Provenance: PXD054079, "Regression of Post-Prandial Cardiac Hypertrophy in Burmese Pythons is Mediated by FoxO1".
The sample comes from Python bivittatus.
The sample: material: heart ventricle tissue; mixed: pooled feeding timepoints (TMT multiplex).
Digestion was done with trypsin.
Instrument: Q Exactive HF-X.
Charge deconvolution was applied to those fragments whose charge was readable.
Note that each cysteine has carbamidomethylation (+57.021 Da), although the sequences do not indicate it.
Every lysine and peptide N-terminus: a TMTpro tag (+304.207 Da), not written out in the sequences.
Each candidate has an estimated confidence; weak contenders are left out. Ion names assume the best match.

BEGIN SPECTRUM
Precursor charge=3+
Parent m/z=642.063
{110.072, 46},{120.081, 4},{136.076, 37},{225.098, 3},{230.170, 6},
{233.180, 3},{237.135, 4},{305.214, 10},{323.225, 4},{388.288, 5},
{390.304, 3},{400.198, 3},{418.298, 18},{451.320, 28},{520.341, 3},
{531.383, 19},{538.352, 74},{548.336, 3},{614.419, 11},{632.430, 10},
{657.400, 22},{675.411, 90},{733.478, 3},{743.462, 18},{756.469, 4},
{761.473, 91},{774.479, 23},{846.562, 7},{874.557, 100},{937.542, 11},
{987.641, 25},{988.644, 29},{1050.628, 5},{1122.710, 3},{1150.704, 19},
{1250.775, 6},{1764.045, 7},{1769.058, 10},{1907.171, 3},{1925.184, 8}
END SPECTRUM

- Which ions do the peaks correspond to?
  y1 +K (451.32); y2 +S (538.35); y3 +H (675.41); y4 +V (774.48); y5 +Y (937.54); y6 +I (1050.63); b1 +L (418.30); b2 +I (531.38); b3 +T (632.43); b4 +E (761.47); b5 +L (874.56); b6 +I (987.64); b7 +Y (1150.70); y2-H2O (520.34); y3-H2O (657.40); y4-H2O (756.47); b3-H2O (614.42); b4-H2O (743.46); a1 (390.30); a4 (733.48); a5 (846.56); a7 (1122.71); internal HS (225.10); internal VH (237.14); internal YVH (400.20); imm(H) (110.07); imm(Y) (136.08); whole tag (305.21); b6 isotope (988.64)

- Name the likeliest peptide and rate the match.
  1) LITELIYVHSK (confidence 99%)

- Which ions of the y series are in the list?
  y1, y2, y3, y4, y5 and y6.

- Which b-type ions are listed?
  b1, b2, b3, b4, b5, b6 and b7.

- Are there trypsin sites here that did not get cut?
  No.

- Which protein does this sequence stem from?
  Phospholipase (PLD1, A0A9F5J715), residues 847 to 857.